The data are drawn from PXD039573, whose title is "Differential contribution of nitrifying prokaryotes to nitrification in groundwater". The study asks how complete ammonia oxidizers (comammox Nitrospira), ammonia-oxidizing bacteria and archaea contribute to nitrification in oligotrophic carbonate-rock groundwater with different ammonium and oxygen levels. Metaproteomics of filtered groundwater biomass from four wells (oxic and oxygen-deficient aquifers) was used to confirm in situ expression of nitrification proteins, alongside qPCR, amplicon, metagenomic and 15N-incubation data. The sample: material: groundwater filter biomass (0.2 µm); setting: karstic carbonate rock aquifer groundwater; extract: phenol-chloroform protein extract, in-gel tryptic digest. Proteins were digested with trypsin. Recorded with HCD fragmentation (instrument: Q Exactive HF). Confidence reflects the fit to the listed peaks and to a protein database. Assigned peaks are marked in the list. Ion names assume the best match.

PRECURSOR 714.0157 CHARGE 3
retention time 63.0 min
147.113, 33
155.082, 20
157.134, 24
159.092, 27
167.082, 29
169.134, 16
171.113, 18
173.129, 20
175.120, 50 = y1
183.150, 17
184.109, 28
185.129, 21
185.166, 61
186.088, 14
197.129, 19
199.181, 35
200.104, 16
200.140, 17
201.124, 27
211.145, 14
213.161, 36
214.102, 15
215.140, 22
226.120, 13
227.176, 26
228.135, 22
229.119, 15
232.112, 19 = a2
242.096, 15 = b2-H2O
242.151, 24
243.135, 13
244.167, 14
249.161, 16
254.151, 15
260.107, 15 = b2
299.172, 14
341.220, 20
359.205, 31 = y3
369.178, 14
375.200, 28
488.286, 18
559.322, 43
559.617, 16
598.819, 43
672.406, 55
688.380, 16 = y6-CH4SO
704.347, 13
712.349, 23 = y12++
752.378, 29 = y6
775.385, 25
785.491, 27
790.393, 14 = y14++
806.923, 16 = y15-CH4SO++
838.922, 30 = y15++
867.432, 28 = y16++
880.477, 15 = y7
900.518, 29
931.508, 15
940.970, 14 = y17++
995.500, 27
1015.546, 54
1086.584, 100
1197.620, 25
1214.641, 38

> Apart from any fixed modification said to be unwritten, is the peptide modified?
Yes, record oxidation on M15.

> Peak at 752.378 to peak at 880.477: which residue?
The step is 128.099; lysine (K) has residue mass 128.095 and matches it.

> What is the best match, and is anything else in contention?
QMFGPGVDEAVEKFM(+15.99)VPSR [confident]

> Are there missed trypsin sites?
The enzyme failed to cut after K13, giving a count of 1.

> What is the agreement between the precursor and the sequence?
Since the calculated m/z is 714.0116, the error works out to +5.8 ppm.

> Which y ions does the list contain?
y1, y3, y6, y7, y12, y14, y15, y16 and y17.

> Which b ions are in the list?
b2.